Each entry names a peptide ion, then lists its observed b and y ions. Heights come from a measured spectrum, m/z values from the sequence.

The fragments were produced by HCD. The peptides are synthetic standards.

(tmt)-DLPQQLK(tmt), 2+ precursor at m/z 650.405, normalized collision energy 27
345.20	640 <b1+>
376.28	320 <y1+>
421.77	50 <y5++>
458.28	970 <b2+>
478.31	50 <y6++>
489.36	140 <y2+>
555.33	50 <b3+>
617.42	100 <y3+>
683.39	110 <b4+>
745.48	50 <y4+>
811.45	120 <b5+>
842.53	1000 <y5+>
924.54	120 <b6+>
955.61	240 <y6+>

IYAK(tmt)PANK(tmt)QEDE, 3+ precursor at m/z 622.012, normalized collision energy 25
148.06	40 <y1+>
263.09	70 <y2+>
277.15	330 <b2+>
348.19	130 <b3+>
353.23	770 <b4++>
401.75	90 <b5++>
437.27	120 <b6++>
494.29	40 <b7++>
520.19	60 <y4+>
580.29	1000 <y8++>
672.92	200 <b8++>
705.45	480 <b4+>
736.95	100 <b9++>
758.92	280 <y9++>
794.44	660 <y10++>
801.47	50 <b10++>
875.97	110 <y11++>
877.45	60 <y5+>
991.49	110 <y6+>
1159.58	430 <y8+>

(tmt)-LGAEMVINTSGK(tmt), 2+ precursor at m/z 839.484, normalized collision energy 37
343.25	524 <b1+>
376.28	271 <y1+>
400.28	344 <b2+>
433.30	369 <y2+>
471.31	336 <b3+>
520.33	410 <y3+>
600.36	762 <b4+>
621.38	353 <y4+>
731.40	820 <b5+>
735.42	647 <y5+>
830.46	1000 <b6+>
848.50	574 <y6+>
943.55	361 <b7+>
947.57	262 <y7+>
1057.59	188 <b8+>
1078.61	188 <y8+>
1158.64	57 <b9+>
1207.66	90 <y9+>
1245.67	25 <b10+>
1278.69	49 <y10+>
1302.69	25 <b11+>
1335.71	188 <y11+>

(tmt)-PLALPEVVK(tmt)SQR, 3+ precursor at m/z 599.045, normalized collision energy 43
175.12	380 <y1+>
303.18	50 <y2+>
327.22	110 <b1+>
374.24	20 <y4++>
390.21	120 <y3+>
423.77	40 <y5++>
440.31	540 <b2+>
473.31	180 <y6++>
511.34	1000 <b3+>
586.35	350 <y8++>
624.43	590 <b4+>
642.90	90 <y9++>
678.41	70 <y10++>
703.46	30 <b9++>
734.96	30 <y11++>
746.98	30 <b10++>
747.47	110 <y4+>
811.01	60 <b11++>
846.54	80 <y5+>
850.52	160 <b6+>
945.60	80 <y6+>
949.59	60 <b7+>
1074.65	50 <y7+>
1171.70	570 <y8+>
1284.78	80 <y9+>
1355.82	70 <y10+>
1468.90	40 <y11+>

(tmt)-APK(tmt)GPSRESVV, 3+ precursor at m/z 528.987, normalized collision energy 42
118.09	130 <y1+>
217.15	100 <y2+>
301.21	1000 <b1+>
378.26	280 <b3++>
398.26	40 <b2+>
406.77	430 <b4++>
498.82	260 <b6++>
589.33	50 <y5+>
594.35	160 <y9++>
641.39	50 <b8++>
642.88	950 <y10++>
684.90	30 <b9++>
773.42	50 <y7+>
830.44	180 <y8+>

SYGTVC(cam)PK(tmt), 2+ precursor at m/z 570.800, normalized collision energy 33
251.10	150 <b2+>
308.12	70 <b3+>
376.28	200 <y1+>
409.17	70 <b4+>
473.33	1000 <y2+>
508.24	40 <b5+>
527.28	20 <y7++>
633.36	660 <y3+>
732.43	190 <y4+>
833.48	30 <y5+>
890.50	110 <y6+>

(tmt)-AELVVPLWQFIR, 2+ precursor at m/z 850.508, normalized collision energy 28
175.12	300 <y1+>
288.20	30 <y2+>
301.21	370 <b1+>
430.25	580 <b2+>
435.27	30 <y3+>
543.33	440 <b3+>
563.33	40 <y4+>
642.40	570 <b4+>
741.47	1000 <b5+>
749.41	40 <y5+>
862.49	10 <y6+>
951.61	100 <b7+>
959.55	550 <y7+>
1058.61	230 <y8+>
1137.69	30 <b8+>
1157.68	150 <y9+>
1265.75	30 <b9+>
1270.77	110 <y10+>
1399.81	50 <y11+>
1525.90	10 <b11+>

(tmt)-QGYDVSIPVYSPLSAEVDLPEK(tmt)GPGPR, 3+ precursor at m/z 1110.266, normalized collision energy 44
175.12	50 <y1+>
272.17	20 <y2+>
329.19	10 <y3+>
358.23	220 <b1+>
415.25	130 <b2+>
420.77	20 <y6++>
426.25	80 <y4+>
483.27	90 <y5+>
533.81	30 <y8++>
578.31	140 <b3+>
590.36	60 <y9++>
693.34	1000 <b4+>
792.41	330 <b5+>
840.53	120 <y6+>
879.44	630 <b6+>
969.57	20 <y7+>
992.53	180 <b7+>
1066.62	130 <y8+>
1089.58	20 <b8+>
1179.70	250 <y9+>
1188.65	30 <b9+>
1294.73	40 <y10+>
1393.80	30 <y11+>
1522.84	20 <y12+>
1593.88	10 <y13+>
1680.91	20 <y14+>
1891.05	10 <y16+>